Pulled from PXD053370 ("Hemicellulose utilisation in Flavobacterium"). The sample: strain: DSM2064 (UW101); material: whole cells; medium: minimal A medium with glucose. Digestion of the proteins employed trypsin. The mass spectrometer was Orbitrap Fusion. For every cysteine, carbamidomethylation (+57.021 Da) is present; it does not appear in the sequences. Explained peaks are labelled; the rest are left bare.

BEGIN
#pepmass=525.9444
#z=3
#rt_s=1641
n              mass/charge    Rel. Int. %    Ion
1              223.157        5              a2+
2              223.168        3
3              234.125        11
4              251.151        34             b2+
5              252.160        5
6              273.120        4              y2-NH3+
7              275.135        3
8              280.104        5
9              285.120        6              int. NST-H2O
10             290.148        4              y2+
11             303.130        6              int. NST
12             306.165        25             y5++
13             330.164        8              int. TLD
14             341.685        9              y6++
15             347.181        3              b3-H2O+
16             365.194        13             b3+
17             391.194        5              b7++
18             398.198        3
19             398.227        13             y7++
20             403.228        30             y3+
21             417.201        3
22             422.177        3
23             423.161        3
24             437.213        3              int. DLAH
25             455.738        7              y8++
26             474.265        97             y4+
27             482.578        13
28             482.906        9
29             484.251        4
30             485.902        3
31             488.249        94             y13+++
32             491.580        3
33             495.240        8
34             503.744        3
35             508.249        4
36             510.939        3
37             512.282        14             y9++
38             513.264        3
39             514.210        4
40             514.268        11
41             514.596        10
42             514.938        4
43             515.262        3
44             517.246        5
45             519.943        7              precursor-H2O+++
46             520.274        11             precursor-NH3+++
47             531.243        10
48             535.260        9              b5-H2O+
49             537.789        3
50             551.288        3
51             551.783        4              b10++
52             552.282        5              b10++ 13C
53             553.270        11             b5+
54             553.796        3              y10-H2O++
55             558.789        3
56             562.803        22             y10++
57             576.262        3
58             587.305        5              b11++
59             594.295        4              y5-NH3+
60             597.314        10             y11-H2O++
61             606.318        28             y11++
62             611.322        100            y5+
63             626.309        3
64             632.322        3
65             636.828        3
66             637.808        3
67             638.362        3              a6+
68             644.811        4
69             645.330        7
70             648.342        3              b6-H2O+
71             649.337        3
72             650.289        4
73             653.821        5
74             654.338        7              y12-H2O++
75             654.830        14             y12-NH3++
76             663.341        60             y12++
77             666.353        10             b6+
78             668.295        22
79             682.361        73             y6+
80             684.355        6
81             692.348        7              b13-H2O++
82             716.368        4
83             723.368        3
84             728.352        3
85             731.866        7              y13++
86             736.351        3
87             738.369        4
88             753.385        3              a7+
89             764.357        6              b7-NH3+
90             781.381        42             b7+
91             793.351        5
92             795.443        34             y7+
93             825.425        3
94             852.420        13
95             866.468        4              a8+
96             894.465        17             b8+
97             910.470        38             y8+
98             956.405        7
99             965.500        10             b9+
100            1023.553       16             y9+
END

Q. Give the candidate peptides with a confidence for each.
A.
  LHNSTLDLAHALDR: confident